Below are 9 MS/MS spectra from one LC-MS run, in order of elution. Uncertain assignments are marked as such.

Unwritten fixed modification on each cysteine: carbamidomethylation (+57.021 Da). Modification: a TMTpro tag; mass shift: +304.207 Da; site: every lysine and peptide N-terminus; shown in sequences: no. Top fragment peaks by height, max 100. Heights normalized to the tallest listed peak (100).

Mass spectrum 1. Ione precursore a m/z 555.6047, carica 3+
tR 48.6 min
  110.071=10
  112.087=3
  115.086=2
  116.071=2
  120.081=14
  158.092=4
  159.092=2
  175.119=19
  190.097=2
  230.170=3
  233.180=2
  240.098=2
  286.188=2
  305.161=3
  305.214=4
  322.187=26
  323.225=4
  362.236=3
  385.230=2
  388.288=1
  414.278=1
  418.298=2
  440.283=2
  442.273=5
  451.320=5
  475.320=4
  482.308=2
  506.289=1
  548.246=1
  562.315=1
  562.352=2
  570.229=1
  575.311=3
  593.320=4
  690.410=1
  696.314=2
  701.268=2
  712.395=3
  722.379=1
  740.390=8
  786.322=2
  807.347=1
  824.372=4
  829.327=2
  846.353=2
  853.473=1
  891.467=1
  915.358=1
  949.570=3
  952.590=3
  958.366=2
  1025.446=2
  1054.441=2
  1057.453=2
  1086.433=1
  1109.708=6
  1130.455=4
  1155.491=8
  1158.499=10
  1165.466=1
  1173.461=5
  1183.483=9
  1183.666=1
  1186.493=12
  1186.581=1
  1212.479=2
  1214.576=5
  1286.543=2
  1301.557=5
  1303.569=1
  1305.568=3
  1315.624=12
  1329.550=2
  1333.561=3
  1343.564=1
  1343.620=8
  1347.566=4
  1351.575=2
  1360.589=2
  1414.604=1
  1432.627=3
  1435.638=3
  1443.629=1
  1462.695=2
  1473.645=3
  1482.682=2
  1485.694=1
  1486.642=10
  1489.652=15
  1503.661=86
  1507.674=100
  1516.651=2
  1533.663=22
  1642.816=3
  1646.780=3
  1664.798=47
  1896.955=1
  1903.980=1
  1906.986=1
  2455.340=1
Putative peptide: GISQEQMNEFR with a sodium ion in place of a proton (+21.982 Da); the site is not settled
Match confidence: strong, 90%
Other candidates: none in contention
Ions assigned:
* 112.09 = Imm-R-NH3
* 120.08 = Imm-F
* 158.09 = y_1-NH3
* 175.12 = y_1
* 305.16 = y_2-NH3
* 305.21 = cleaved tag
* 322.19 = y_2
* 362.24 = b_1
* 475.32 = b_2
* 548.25 = y_4-NH3
* 562.35 = b_3
* 690.41 = b_4
* 696.31 = y_5
* 807.35 = y_6-NH3
* 824.37 = y_6
* 958.37 = y_7-NH3
* 1086.43 = y_8-NH3
* 1173.46 = y_9-NH3
* 1186.58 = a_8
* 1214.58 = b_8
* 1286.54 = y_10-NH3
* 1303.57 = y_10
* 1315.62 = a_9
* 1343.62 = b_9
* 1664.80 = precursor

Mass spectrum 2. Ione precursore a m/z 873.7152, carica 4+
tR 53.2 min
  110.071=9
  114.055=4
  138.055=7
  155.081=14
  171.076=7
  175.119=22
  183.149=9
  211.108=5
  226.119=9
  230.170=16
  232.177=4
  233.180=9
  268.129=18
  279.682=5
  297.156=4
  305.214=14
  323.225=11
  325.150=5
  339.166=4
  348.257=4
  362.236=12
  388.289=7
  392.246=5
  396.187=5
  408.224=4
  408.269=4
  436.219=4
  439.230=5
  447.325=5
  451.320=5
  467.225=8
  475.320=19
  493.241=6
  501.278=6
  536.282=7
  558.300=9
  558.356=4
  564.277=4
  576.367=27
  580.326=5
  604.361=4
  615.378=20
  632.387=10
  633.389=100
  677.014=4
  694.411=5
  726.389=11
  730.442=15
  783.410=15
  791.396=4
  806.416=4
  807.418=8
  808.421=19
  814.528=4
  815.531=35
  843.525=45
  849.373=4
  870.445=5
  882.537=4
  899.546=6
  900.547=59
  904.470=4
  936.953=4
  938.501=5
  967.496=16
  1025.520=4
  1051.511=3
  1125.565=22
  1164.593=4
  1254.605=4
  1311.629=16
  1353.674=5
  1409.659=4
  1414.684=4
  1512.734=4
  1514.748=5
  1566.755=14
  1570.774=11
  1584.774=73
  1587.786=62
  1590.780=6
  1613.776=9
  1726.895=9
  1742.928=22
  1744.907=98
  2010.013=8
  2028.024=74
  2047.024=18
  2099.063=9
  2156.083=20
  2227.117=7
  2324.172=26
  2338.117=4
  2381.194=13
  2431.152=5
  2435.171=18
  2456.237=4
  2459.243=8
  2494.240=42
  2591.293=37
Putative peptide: GLTGPIGPP[Oxidation]GPAGAP[Oxidation]GDKGETGPSGPAGPTGAR
Match confidence: weak, 60%
Other candidates: something else, weak, 40%
Ions assigned:
* 175.12 = y_1
* 226.12 = GPA internal
* 268.13 = GPP[Oxidation] internal
* 297.16 = PAGA internal
* 305.21 = cleaved tag
* 325.15 = GPP[Oxidation]G internal
* 339.17 = P[Oxidation]GPA internal
* 362.24 = b_1
* 396.19 = P[Oxidation]GPAG internal
* 436.22 = PP[Oxidation]GPA internal
* 447.33 = a_2
* 467.23 = P[Oxidation]GPAGA internal
* 475.32 = b_2
* 493.24 = PP[Oxidation]GPAG internal
* 501.28 = y_5
* 558.30 = y_6
* 558.36 = b_3-H2O
* 576.37 = b_3
* 615.38 = b_4-H2O
* 633.39 = b_4
* 677.01 = y_19^3
* 726.39 = y_8
* 730.44 = b_5
* 783.41 = y_9
* 815.53 = a_6
* 843.53 = b_6
* 870.45 = y_10
* 882.54 = b_7-H2O
* 900.55 = b_7
* 904.47 = P[Oxidation]GDKGE internal
* 967.50 = y_11
* 1125.57 = y_13
* 1254.61 = y_14
* 1311.63 = y_15
* 1726.90 = y_16-NH3

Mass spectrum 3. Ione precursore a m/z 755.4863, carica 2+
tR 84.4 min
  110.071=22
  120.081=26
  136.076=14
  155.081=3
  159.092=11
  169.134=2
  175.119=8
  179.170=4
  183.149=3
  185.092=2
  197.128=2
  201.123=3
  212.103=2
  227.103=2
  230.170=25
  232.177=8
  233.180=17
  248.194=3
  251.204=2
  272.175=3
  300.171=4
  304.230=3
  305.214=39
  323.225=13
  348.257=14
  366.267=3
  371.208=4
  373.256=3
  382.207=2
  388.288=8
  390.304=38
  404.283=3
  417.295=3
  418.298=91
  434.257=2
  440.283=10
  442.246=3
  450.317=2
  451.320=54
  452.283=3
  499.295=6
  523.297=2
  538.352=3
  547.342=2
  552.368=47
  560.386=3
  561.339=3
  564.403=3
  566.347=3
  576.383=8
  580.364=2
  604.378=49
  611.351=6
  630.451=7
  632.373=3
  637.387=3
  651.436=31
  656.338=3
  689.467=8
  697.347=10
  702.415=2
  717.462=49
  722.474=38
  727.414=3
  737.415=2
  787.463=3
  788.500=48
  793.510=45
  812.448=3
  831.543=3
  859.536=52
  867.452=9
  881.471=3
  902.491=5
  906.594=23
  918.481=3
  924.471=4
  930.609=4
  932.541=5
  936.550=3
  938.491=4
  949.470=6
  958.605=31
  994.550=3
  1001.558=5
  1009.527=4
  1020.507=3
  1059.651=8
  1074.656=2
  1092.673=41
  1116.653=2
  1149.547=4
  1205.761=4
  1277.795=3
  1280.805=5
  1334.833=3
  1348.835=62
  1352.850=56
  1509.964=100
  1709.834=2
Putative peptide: IWLAAVTK
Match confidence: very strong, 99%
Other candidates: none in contention
Ions assigned:
* 159.09 = Imm-W
* 201.12 = VT internal
* 272.18 = WL-CO internal
* 300.17 = WL internal
* 305.21 = cleaved tag
* 371.21 = WLA internal
* 390.30 = a_1
* 418.30 = b_1
* 442.25 = WLAA internal
* 451.32 = y_1
* 552.37 = y_2
* 576.38 = a_2
* 604.38 = b_2
* 651.44 = y_3
* 689.47 = a_3
* 717.46 = b_3
* 722.47 = y_4
* 788.50 = b_4
* 793.51 = y_5
* 831.54 = a_5
* 859.54 = b_5
* 906.59 = y_6
* 930.61 = a_6
* 958.61 = b_6
* 1059.65 = b_7
* 1074.66 = y_7-H2O
* 1092.67 = y_7
* 1509.96 = precursor

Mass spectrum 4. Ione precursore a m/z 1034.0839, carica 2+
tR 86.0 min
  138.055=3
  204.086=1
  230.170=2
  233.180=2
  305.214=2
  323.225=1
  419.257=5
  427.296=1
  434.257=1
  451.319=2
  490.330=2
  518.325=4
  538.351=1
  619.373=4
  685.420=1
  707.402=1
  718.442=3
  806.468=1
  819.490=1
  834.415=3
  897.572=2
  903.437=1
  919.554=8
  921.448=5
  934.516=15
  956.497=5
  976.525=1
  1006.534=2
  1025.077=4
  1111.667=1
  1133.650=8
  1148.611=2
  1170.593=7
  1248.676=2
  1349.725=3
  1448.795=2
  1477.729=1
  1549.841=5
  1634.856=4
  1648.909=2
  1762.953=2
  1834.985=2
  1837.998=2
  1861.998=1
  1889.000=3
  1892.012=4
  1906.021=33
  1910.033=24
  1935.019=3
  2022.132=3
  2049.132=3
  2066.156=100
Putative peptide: NVTVTDVDIVFSK with a sodium ion in place of a proton (+21.982 Da) (unlocalised)
Match confidence: strong, 90%
Other candidates: none in contention
Ions assigned:
* 305.21 = cleaved tag
* 419.26 = b_1
* 451.32 = y_1
* 490.33 = a_2
* 518.33 = b_2
* 538.35 = y_2
* 619.37 = b_3
* 685.42 = y_3
* 718.44 = b_4
* 819.49 = b_5
* 897.57 = y_5
* 934.52 = b_6
* 1025.08 = precursor-H2O^2
* 1133.65 = y_7
* 1170.59 = b_8
* 1248.68 = y_8
* 1349.73 = y_9
* 1448.80 = y_10
* 1549.84 = y_11
* 1648.91 = y_12

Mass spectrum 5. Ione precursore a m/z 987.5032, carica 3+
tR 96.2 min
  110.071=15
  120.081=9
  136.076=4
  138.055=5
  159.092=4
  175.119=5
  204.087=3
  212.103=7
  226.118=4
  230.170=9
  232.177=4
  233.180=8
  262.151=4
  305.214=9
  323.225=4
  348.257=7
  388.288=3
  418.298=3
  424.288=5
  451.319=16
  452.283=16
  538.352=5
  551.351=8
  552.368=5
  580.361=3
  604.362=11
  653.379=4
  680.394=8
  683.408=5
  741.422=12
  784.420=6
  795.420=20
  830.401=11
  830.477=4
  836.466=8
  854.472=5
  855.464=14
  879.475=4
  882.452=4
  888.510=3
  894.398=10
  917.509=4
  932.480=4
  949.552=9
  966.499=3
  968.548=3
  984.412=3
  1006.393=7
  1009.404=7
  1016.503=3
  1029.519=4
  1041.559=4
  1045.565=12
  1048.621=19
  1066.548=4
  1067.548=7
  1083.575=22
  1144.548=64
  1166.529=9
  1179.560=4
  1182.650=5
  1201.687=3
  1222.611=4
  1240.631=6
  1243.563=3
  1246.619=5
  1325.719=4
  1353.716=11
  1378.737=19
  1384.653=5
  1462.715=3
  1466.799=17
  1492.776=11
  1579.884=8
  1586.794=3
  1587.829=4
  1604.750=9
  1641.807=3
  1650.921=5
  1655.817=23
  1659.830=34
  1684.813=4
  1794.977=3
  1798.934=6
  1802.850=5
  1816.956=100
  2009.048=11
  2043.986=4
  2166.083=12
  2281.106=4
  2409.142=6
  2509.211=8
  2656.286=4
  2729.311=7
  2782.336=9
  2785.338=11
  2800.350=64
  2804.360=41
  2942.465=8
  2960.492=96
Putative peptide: FVEDSFDPNINPTIGASFMTK and a sodium ion in place of a proton (+21.982 Da), position not fixed by the fragments
Match confidence: strong, 90%
Other candidates: none in contention
Ions assigned:
* 120.08 = Imm-F
* 305.21 = cleaved tag
* 424.29 = a_1
* 451.32 = y_1
* 452.28 = b_1
* 551.35 = b_2
* 552.37 = y_2
* 680.39 = b_3
* 683.41 = y_3
* 795.42 = b_4
* 830.48 = y_4
* 882.45 = b_5
* 917.51 = y_5
* 966.50 = y_15^2
* 1029.52 = b_6
* 1045.57 = y_7
* 1166.53 = b_7
* 1604.75 = b_11
* 1794.98 = y_14
* 1802.85 = b_13
* 2043.99 = b_16
* 2166.08 = y_17
* 2281.11 = y_18
* 2409.14 = b_19
* 2509.21 = y_20
* 2960.49 = precursor

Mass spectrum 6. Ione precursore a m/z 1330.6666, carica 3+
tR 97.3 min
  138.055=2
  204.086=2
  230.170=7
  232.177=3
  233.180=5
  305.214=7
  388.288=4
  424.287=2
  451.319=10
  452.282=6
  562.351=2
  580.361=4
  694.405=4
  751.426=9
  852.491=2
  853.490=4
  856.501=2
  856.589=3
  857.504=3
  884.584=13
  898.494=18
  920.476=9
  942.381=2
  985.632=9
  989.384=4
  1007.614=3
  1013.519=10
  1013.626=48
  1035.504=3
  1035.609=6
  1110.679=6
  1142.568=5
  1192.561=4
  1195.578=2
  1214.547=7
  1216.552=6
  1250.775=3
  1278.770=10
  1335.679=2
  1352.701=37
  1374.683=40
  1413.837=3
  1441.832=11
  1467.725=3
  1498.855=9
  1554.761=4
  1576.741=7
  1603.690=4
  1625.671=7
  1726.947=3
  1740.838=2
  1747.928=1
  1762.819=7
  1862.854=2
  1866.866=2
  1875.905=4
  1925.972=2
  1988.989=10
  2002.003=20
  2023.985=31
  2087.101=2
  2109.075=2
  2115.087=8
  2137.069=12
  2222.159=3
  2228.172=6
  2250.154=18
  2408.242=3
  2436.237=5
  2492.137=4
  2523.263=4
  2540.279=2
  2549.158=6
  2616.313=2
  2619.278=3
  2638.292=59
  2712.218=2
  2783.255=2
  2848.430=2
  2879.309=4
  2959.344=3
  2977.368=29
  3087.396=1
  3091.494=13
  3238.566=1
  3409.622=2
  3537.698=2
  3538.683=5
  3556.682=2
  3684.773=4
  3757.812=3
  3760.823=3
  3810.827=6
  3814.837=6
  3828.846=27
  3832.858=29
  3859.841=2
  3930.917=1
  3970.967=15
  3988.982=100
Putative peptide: no confident match

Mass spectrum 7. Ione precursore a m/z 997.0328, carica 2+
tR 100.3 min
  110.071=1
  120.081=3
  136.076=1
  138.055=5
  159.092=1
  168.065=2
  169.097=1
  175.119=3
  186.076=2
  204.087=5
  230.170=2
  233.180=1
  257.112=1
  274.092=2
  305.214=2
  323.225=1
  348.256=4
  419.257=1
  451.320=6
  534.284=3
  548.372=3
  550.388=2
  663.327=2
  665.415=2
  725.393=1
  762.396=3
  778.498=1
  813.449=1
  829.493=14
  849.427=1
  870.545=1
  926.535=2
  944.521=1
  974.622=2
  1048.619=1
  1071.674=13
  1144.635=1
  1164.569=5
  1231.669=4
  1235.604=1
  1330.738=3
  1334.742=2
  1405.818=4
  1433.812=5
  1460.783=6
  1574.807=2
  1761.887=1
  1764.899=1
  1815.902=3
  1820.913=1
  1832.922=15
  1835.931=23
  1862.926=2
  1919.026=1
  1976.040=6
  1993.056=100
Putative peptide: NDEVSSLDAFLD[Dehydrated]LIR
Match confidence: moderate, 80%
Other candidates: something else, very weak, 20%
Ions assigned:
* 120.08 = Imm-F
* 175.12 = y_1
* 305.21 = cleaved tag
* 419.26 = b_1
* 534.28 = b_2
* 663.33 = b_3
* 762.40 = b_4
* 829.49 = y_7
* 849.43 = b_5
* 944.52 = y_8
* 1144.64 = y_10
* 1164.57 = b_8
* 1231.67 = y_11
* 1235.60 = b_9
* 1330.74 = y_12
* 1574.81 = y_14
* 1993.06 = precursor

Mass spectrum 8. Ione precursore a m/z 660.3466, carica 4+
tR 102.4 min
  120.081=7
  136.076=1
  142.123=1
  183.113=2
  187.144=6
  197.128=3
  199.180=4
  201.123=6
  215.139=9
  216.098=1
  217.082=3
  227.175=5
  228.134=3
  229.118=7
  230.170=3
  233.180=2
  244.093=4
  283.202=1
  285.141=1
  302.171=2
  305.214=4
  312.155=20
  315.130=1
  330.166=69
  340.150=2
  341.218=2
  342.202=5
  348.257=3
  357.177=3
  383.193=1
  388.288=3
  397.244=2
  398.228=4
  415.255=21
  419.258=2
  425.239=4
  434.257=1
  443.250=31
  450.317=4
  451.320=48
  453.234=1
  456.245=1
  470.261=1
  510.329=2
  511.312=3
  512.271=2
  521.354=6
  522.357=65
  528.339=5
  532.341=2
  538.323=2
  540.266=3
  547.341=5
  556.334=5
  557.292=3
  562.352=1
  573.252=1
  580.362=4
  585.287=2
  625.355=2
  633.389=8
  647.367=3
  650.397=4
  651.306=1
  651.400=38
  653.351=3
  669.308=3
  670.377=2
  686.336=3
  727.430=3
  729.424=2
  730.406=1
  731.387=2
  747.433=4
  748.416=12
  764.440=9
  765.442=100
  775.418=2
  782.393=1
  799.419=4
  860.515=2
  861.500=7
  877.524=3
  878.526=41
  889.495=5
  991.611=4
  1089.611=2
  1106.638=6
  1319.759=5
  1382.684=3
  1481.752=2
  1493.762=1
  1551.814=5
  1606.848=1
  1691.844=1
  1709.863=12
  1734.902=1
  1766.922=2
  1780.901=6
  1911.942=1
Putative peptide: unidentified

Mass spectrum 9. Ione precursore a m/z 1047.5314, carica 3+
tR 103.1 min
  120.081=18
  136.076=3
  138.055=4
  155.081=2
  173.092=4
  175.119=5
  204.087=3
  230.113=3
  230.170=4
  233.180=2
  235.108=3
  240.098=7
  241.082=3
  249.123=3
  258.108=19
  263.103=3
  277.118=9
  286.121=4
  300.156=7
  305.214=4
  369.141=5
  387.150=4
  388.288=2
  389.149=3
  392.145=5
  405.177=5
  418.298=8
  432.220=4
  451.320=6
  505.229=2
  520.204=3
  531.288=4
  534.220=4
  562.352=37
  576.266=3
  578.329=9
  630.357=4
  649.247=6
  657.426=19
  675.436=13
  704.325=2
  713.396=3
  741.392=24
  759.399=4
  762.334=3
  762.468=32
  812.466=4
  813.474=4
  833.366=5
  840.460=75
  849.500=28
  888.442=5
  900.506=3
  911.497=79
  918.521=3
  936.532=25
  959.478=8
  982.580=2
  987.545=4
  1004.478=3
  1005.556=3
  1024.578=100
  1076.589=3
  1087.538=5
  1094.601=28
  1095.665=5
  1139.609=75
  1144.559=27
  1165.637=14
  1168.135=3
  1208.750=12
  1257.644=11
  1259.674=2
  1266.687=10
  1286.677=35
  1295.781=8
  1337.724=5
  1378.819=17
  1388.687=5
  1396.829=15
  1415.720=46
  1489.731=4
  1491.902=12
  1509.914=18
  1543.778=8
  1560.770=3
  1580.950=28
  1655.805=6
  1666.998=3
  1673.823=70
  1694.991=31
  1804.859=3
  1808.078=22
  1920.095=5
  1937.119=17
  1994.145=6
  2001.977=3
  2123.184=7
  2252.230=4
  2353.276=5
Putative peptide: LCYVALDFEQEMATAASSSSLE[Dehydrated]K
Match confidence: strong, 90%
Other candidates: none in contention
Ions assigned:
* 120.08 = Imm-F
* 136.08 = Imm-Y
* 155.08 = AT-H2O internal
* 173.09 = AT internal
* 230.11 = AAS internal
* 235.11 = DF-CO internal
* 240.10 = EQ-H2O internal
* 249.12 = FE-CO internal
* 258.11 = EQ internal
* 263.10 = DF internal
* 277.12 = FE internal
* 300.16 = ALD internal
* 305.21 = cleaved tag
* 369.14 = EQE-H2O internal
* 387.15 = EQE internal
* 389.15 = QEM internal
* 392.15 = DFE internal
* 405.18 = FEQ internal
* 418.30 = b_1
* 451.32 = y_1
* 505.23 = LDFE internal
* 520.20 = DFEQ internal
* 534.22 = FEQE internal
* 562.35 = y_2
* 578.33 = b_2
* 657.43 = y_3-H2O
* 675.44 = y_3
* 713.40 = a_3
* 741.39 = b_3
* 762.47 = y_4
* 812.47 = a_4
* 813.47 = a_4 M+1
* 840.46 = b_4
* 849.50 = y_5
* 911.50 = b_5
* 918.52 = y_6-H2O
* 936.53 = y_6
* 1005.56 = y_7-H2O
* 1024.58 = b_6
* 1076.59 = y_8-H2O
* 1094.60 = y_8
* 1139.61 = b_7
* 1165.64 = y_9
* 1266.69 = y_10
* 1286.68 = b_8
* 1337.72 = y_11
* 1415.72 = b_9
* 1543.78 = b_10
* 1655.81 = b_11-NH3
* 2001.98 = y_16

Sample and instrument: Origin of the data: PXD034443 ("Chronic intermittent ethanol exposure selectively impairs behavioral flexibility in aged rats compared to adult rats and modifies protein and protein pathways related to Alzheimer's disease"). The sample material stems from Rattus norvegicus. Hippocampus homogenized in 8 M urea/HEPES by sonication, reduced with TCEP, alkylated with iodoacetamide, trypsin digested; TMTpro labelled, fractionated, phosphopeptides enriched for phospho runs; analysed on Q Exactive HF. The sample: material: hippocampus; time: aged (70 weeks old at start); tmt mix: ethanol gavage and water gavage rats; fraction: 17. Proteolysis was carried out with trypsin. Mass spectrometer: Q Exactive HF.